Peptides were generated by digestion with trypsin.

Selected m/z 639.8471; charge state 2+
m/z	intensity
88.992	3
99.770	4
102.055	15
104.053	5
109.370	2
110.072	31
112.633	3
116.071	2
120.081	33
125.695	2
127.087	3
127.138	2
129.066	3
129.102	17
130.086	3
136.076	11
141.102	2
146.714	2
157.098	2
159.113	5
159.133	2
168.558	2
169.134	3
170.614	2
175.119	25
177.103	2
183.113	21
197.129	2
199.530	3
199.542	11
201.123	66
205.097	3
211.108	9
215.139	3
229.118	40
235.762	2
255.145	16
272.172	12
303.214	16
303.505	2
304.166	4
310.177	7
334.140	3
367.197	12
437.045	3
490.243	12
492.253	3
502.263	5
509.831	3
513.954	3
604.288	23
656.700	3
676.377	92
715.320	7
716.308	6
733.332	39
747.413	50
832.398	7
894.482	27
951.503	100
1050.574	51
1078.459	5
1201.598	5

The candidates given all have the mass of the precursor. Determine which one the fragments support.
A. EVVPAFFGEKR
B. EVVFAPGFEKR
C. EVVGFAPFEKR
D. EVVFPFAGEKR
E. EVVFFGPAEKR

(C)
The b and y ions that match come to 5 for A, 6 for B, 8 for C, 5 for D and 5 for E.

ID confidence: secure, 99%
Ion assignments: y8 951.50, y5 676.38, a2 201.12, y9 1050.57, y6 747.41, b2 229.12, Imm-F 120.08, y7 894.48, y1 175.12, internal VG-CO 129.10, y2 303.21, a1 102.06, b4-H2O 367.20, b2-H2O 211.11, b3-H2O 310.18, internal PFEK 502.26, internal VGF 304.17, internal GF 205.10, internal VG 157.10, internal GF-CO 177.10